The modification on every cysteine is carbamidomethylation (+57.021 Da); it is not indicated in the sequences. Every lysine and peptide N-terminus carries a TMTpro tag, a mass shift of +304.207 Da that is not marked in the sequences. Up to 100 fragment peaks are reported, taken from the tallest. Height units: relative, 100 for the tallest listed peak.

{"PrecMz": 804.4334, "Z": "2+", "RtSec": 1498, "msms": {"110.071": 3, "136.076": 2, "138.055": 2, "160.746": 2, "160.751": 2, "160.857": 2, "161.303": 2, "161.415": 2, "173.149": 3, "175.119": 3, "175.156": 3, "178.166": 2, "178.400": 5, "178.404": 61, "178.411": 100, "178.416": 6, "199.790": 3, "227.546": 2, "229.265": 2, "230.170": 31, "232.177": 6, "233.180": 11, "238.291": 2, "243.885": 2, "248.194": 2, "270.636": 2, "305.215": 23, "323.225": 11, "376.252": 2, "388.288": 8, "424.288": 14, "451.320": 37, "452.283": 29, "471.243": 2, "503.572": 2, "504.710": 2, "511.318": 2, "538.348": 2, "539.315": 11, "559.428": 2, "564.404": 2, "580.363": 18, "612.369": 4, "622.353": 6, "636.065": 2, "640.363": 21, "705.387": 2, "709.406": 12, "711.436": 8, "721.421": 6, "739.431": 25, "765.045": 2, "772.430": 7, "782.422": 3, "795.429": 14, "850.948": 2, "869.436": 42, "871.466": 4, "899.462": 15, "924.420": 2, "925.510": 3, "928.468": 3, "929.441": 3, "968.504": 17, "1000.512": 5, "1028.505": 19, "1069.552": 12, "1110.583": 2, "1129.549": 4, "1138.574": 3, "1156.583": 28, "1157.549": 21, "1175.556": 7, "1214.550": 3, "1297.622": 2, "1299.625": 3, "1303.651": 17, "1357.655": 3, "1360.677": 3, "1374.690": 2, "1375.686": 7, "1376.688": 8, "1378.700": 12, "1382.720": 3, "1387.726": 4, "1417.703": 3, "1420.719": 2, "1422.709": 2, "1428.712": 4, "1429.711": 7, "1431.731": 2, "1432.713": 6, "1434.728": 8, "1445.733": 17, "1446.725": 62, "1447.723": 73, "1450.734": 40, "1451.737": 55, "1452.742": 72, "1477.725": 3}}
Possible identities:
  FSTVCEEK 99%
Molecular formula: C58[13C]14H116N12[15N]4O22S | Precursor mass error: +0.0 ppm | Intensity explained: 35% | Bond coverage: 7 of 7 | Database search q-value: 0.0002
Annotated peaks:
ion	m/z
y1	451.320
y2	580.363
y3	709.406
y4	869.436
y5	968.504
y6	1069.552
y7	1156.583
b1	452.283
b2	539.315
b3	640.363
b4	739.431
b5	899.462
b6	1028.505
b7	1157.549
y7-H2O	1138.574
b3-H2O	622.353
b4-H2O	721.421
a1	424.288
a2	511.318
a3	612.369
a4	711.436
a5	871.466
a6	1000.512
a7	1129.549
prec-H2O(2+)	795.429
cleaved tag	305.215

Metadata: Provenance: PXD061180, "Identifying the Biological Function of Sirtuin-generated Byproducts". The sample was sourced from Homo sapiens. The sample: strain: HCT116; material: cell lysate; extract: soluble fraction after 48-58 °C heat gradient; multiplexed treatments: water control, O-acetyl-ADP-ribose, ADP-ribose, nicotinamide, NAD, AMP (1 mM each). The protease here was trypsin. Fragmentation by HCD; spectra measured on Orbitrap Fusion Lumos.